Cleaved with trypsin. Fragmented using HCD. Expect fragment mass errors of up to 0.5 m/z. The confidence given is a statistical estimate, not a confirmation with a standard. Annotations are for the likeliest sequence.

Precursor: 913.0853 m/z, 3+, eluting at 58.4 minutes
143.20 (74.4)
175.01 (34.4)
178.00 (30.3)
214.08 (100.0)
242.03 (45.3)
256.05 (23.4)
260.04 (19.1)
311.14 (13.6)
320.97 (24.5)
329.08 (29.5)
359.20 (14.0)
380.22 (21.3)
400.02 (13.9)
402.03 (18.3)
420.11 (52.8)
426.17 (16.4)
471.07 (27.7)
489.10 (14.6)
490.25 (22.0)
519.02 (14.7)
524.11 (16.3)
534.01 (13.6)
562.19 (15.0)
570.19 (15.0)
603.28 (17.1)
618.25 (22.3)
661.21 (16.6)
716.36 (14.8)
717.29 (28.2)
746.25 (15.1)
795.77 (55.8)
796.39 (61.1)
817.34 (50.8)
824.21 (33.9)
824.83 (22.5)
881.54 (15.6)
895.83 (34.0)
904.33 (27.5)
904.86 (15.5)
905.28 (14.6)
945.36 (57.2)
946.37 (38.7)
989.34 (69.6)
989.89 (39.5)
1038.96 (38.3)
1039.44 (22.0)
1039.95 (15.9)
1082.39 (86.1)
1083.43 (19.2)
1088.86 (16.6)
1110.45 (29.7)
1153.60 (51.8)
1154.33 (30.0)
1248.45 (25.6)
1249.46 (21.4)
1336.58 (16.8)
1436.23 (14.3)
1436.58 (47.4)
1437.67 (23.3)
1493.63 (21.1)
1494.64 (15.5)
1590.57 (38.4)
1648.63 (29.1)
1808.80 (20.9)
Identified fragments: y1 +R (175.01), y4 +NAE (489.10), y5 +E (618.25), y6 +Q (746.25), y7 +A (817.34), y8 +Q (945.36), y9 +H (1082.39), y10 +A (1153.60), y12 +PW (1436.58), y13 +G (1493.63), y14 +P (1590.57), y14²⁺ (795.77), y15²⁺ +G (824.21), y16²⁺ +C[Carbamidomethyl] (904.33), y16³⁺ (603.28), y18²⁺ +GL (989.34), y19²⁺ +V (1038.96), y20²⁺ +V (1088.86), y22²⁺ +C[Carbamidomethyl]C[Carbamidomethyl] (1248.45), b2 +[Carbamidomethyl]-LA (242.03), b3 +C[Carbamidomethyl] (402.03), b4 +C[Carbamidomethyl] (562.19), b5 +V (661.21), y4-H2O (471.07), a2 (214.08), y8+i (946.37), y9+i (1083.43), y12+i (1437.67), y13+i (1494.64)
Proposed peptides:
#1 [Carbamidomethyl]-LAC[Carbamidomethyl]C[Carbamidomethyl]VVGLC[Carbamidomethyl]GPGPWAHQAQENAER	60%
Precursor neutral mass: 2736.234 Da